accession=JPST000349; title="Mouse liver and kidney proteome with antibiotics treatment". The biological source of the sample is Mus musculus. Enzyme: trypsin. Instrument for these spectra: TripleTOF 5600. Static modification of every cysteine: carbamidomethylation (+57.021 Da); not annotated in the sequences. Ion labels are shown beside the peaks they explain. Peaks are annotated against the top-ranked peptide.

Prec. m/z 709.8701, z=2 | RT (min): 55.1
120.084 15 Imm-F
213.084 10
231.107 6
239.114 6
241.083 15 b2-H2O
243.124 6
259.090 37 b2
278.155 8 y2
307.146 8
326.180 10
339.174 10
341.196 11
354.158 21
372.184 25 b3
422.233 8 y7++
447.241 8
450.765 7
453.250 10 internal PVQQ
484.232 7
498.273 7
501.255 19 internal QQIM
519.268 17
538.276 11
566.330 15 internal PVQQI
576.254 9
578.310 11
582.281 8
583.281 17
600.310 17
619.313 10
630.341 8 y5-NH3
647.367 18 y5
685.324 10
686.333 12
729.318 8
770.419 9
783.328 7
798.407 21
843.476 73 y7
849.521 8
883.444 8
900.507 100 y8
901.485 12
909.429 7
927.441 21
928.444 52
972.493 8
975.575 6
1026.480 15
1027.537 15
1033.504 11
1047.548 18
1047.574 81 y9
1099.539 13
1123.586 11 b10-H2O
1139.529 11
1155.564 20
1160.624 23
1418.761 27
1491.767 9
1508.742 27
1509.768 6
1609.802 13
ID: EEIFGPVQQIMK (0.99)
Mods: none | Molecular formula: C64H103N15O19S | Precursor mass error: -1.3 ppm | Order not shown by the fragments: P6-V7, Q8-I10, M11-K12